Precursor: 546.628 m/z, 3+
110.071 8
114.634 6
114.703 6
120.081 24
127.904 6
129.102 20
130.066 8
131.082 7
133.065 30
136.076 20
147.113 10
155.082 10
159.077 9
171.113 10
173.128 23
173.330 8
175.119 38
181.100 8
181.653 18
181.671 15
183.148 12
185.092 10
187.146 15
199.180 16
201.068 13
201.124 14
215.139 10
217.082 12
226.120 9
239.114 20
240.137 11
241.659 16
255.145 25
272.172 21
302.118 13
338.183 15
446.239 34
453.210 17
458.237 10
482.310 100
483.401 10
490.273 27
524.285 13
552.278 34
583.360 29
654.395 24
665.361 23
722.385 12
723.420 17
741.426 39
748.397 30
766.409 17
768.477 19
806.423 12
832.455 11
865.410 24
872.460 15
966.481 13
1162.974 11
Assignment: THVDVLTMSATPIPR
Probability correct: 99%
Modified residues: none; Chemical formula: C71H120N20O22S; Monoisotopic mass: 1636.8607 Da; Explained intensity: 52%; Cleavages seen: 12 of 14; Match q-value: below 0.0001; Protein's organism: Mycobacterium tuberculosis; Measured neutral mass: 1636.862 Da; Order not shown by the fragments: T1-H2, P12-I13
Matched peaks: 110.071 = imm. H | 131.082 = int. SA-CO | 159.077 = int. SA | 175.119 = y1 | 187.146 = int. LT-CO | 215.139 = int. LT | 239.114 = b2 | 241.659 = y4^2 | 255.145 = y2-NH3 | 272.172 = y2 | 338.183 = b3 | 453.210 = b4 | 482.310 = y4 | 524.285 = a5 | 552.278 = b5 | 583.360 = y5 | 654.395 = y6 | 665.361 = b6 | 723.420 = y7-H2O | 741.426 = y7 | 748.397 = b7-H2O | 766.409 = b7 | 872.460 = y8 | 966.481 = b9-H2O

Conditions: Sample origin: Mycobacterium tuberculosis H37Rv. Digest: trypsin. Data acquired on Orbitrap Eclipse.